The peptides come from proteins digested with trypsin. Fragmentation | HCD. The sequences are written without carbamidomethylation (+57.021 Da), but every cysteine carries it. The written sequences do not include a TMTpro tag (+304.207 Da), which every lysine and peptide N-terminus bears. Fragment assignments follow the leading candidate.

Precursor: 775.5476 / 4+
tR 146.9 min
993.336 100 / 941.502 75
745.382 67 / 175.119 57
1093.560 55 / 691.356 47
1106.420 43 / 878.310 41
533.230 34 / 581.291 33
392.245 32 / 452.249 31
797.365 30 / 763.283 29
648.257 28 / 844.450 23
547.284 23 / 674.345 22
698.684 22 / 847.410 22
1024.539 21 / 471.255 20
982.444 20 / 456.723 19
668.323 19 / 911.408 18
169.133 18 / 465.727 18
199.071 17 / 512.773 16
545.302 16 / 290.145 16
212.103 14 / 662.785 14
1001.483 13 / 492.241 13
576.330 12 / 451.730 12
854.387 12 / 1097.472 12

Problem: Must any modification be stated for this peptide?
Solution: Yes, modified as follows: oxidation on M1 and phosphorylation on S10.

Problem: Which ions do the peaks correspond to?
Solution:
- y1 +R, 175.119
- y2 +D, 290.145
- y4 +NE, 533.230
- y5 +D, 648.257
- y6 +D, 763.283
- y7 +D, 878.310
- y8 +D, 993.336
- y9 +L, 1106.420
- b1 +M[+15.9949], 452.249
- b2 +E, 581.291
- b3 +S, 668.323
- b4 +E, 797.365
- b5 +G, 854.387
- b6 +G, 911.408
- b7 +A, 982.444
- b8 +D, 1097.472
- b6-CH4SO, 847.410

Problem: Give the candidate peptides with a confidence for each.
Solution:
1. M[+15.9949]ESEGGADDS[+79.9663]AEEGDLLDDDDNEDR - 99%

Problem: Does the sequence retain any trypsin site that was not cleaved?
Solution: It has none.

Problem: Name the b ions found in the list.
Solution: b1, b2, b3, b4, b5, b6, b7 and b8.

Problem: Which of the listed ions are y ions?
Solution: y1, y2, y4, y5, y6, y7, y8 and y9.